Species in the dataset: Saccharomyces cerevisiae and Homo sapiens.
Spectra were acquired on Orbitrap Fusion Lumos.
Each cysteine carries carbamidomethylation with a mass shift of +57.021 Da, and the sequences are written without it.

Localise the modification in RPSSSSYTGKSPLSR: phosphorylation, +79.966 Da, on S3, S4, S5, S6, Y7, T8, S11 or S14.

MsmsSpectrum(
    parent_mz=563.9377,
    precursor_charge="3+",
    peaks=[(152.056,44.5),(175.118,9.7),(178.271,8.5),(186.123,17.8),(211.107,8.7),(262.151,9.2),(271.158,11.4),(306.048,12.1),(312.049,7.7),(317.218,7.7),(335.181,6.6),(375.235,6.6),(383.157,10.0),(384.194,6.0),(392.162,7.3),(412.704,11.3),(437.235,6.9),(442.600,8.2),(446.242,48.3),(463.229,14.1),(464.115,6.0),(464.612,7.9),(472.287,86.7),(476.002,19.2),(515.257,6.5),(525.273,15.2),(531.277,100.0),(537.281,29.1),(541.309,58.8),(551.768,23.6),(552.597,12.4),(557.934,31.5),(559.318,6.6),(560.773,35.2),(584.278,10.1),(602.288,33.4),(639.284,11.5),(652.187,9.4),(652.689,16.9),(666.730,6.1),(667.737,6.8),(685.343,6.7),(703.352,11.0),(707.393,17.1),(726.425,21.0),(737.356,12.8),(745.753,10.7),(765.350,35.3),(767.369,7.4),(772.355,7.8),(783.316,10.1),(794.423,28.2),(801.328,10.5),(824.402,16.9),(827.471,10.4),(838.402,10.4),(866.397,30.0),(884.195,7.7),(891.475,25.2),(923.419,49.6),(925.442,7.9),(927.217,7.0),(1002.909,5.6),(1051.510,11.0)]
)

Checked against y7 at 824.402, b8 at 866.397 and b9 at 923.419: S11 fits, no fit for T8. y2 at 262.151, y3 at 375.235 and y4 at 472.287: consistent with S11, not with S14. S11, not Y7, is consistent with b7 at 765.350, b8 at 866.397 and b9 at 923.419. Result: site S11, RPSSSSYTGKS[+79.9663]PLSR.

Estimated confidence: firm
Fragment assignments:
- 175.118: y1
- 262.151: y2
- 375.235: y3
- 472.287: y4
- 639.284: y5
- 384.194: y6^2
- 824.402: y7
- 412.704: y7^2
- 925.442: y8
- 463.229: y8^2
- 515.257: b5
- 602.288: b6
- 765.350: b7
- 866.397: b8
- 923.419: b9
- 1051.510: b10
- 541.309: y5-98
- 271.158: y5-98^2
- 726.425: y7-98
- 827.471: y8-98
- 584.278: b6-18
- 560.773: b11-98^2
- 737.356: a7
- 838.402: a8
- 531.277: parent-98^3
- 557.934: parent-18^3
- 186.123: internal GK